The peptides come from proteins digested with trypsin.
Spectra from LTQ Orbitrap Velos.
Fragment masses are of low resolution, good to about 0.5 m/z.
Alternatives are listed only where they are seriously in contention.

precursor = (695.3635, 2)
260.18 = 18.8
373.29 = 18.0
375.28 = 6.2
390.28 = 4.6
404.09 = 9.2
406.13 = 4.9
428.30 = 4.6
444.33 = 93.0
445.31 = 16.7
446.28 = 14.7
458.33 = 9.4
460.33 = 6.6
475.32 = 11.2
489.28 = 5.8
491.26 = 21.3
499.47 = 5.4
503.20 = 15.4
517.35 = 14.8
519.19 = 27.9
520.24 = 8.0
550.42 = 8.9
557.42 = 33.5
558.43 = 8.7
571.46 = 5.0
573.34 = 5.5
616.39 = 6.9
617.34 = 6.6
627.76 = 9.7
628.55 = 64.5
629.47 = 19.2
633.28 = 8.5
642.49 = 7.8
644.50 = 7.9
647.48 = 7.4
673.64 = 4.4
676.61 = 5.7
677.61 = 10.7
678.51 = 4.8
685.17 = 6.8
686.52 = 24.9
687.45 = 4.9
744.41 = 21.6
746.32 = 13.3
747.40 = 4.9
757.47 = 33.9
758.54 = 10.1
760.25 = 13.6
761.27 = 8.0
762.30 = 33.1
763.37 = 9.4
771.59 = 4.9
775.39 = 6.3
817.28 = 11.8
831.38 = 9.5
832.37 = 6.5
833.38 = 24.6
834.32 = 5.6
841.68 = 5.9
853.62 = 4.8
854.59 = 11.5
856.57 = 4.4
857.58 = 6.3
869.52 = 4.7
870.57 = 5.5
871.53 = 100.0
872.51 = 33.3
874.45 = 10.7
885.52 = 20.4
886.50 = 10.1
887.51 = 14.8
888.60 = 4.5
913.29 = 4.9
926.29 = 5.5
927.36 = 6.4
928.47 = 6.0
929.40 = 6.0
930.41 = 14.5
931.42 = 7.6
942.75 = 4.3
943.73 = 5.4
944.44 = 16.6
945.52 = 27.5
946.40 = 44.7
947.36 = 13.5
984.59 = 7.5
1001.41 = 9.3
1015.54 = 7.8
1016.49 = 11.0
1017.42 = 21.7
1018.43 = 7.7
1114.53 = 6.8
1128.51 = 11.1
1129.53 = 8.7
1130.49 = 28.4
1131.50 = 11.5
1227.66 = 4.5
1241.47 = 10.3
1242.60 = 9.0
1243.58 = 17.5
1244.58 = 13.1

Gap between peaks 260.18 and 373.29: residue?
The step is 113.11; leucine or isoleucine (L/I) has residue mass 113.08 and matches it.

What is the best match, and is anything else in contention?
(pyro)-QYDINEAISLLK (secure, 99%)

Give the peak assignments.
260.18 is y2, 373.29 is y3, 444.33 is y8++, 460.33 is y4, 503.20 is b4, 573.34 is y5, 644.50 is y6, 686.52 is parent-H2O++, 746.32 is b6, 747.40 is b6 13C, 817.28 is b7, 869.52 is y8-H2O, 870.57 is y8-NH3, 887.51 is y8, 888.60 is y8 13C, 913.29 is b8-NH3, 930.41 is b8, 931.42 is b8 13C, 1017.42 is b9, 1018.43 is b9 13C, 1130.49 is b10, 1131.50 is b10 13C, 1243.58 is b11, 1244.58 is b11 13C

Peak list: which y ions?
y2, y3, y4, y5, y6 and y8.